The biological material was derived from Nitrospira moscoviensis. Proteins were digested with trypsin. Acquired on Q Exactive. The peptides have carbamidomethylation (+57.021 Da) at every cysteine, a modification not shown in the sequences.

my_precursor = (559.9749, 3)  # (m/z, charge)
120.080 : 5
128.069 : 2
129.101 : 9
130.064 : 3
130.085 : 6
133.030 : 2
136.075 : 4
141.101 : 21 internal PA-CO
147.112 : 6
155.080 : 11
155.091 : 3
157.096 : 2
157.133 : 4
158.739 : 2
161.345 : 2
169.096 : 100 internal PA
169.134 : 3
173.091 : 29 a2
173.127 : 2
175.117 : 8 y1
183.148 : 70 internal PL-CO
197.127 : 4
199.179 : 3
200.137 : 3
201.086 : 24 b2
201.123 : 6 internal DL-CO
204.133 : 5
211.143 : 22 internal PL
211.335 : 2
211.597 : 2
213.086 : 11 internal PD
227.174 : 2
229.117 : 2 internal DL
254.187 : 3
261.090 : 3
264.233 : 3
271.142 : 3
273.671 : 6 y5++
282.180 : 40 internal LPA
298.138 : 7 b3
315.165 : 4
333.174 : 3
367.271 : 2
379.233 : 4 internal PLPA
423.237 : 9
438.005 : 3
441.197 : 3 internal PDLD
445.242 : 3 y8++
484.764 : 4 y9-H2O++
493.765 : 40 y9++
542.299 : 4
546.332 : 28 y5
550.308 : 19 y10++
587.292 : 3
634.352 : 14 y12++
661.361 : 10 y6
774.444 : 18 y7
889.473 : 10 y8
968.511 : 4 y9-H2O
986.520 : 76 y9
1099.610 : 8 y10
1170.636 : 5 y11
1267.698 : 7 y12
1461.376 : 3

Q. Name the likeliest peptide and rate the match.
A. AEPLPALPDLDSGKVR (0.99)